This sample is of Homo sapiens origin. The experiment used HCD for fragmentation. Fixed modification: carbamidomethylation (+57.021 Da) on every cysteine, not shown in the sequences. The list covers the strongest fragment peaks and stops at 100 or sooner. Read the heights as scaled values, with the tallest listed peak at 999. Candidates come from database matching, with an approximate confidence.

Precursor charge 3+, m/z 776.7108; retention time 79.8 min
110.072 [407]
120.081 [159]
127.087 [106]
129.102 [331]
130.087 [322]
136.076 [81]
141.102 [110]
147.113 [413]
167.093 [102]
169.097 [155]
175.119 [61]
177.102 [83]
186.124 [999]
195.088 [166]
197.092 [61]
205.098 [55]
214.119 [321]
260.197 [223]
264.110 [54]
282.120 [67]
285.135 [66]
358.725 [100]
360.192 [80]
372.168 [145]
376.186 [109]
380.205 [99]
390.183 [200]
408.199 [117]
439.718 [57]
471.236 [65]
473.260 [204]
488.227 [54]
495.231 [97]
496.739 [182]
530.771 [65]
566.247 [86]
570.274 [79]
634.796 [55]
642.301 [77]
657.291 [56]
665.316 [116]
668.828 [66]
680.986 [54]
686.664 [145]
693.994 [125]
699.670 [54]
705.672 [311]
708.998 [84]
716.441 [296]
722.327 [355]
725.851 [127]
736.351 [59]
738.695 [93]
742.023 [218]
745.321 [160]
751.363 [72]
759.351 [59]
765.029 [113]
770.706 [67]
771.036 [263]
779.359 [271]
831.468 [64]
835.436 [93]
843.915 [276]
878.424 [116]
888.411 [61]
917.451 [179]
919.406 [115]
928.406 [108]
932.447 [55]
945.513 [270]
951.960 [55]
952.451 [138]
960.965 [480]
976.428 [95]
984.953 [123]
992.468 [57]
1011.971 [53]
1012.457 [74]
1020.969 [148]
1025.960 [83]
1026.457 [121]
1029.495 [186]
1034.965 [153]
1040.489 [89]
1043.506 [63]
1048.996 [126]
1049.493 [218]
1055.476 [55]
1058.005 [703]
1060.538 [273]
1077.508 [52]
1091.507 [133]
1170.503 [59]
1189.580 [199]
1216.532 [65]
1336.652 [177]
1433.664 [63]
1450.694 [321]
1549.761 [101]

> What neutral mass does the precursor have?
Subtract 1.00728 from the m/z and multiply the result by 3: 2327.111 Da.

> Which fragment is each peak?
147.113 = y1 | 260.197 = y2 | 716.441 = y6 | 358.725 = y6^2 | 831.468 = y7 | 945.513 = y8 | 473.260 = y8^2 | 1060.538 = y9 | 530.771 = y9^2 | 1189.580 = y10 | 1336.652 = y11 | 668.828 = y11^2 | 1450.694 = y12 | 725.851 = y12^2 | 1549.761 = y13 | 843.915 = y14^2 | 917.451 = y15^2 | 960.965 = y16^2 | 1029.495 = y17^2 | 686.664 = y17^3 | 1058.005 = y18^2 | 705.672 = y18^3 | 738.695 = y19^3 | 214.119 = b2 | 408.199 = b4 | 495.231 = b5 | 642.301 = b6 | 779.359 = b7 | 390.183 = b7^2 | 878.424 = b8 | 439.718 = b8^2 | 992.468 = b9 | 496.739 = b9^2 | 570.274 = b10^2 | 634.796 = b11^2 | 1034.965 = b18^2 | 1091.507 = b19^2 | 129.102 = y1-H2O | 130.087 = y1-NH3 | 1043.506 = y9-NH3 | 1433.664 = y12-NH3 | 951.960 = y16-H2O^2 | 952.451 = y16-NH3^2 | 1048.996 = y18-H2O^2 | 1049.493 = y18-NH3^2 | 197.092 = b2-NH3 | 488.227 = b9-NH3^2 | 976.428 = b17-H2O^2 | 1025.960 = b18-H2O^2 | 1026.457 = b18-NH3^2 | 186.124 = a2 | 380.205 = a4 | 751.363 = a7 | 770.706 = parent-H2O^3 | 771.036 = parent-NH3^3 | 167.093 = internal GH-CO | 195.088 = internal GH | 264.110 = internal GHS-H2O | 282.120 = internal GHS | 285.135 = internal FH | 372.168 = internal HSF | 471.236 = internal SFHV | 110.072 = imm(H) | 120.081 = imm(F)

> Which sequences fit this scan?
#1 NVGHSFHVNFEDNDNRSVLK | almost certain, 99%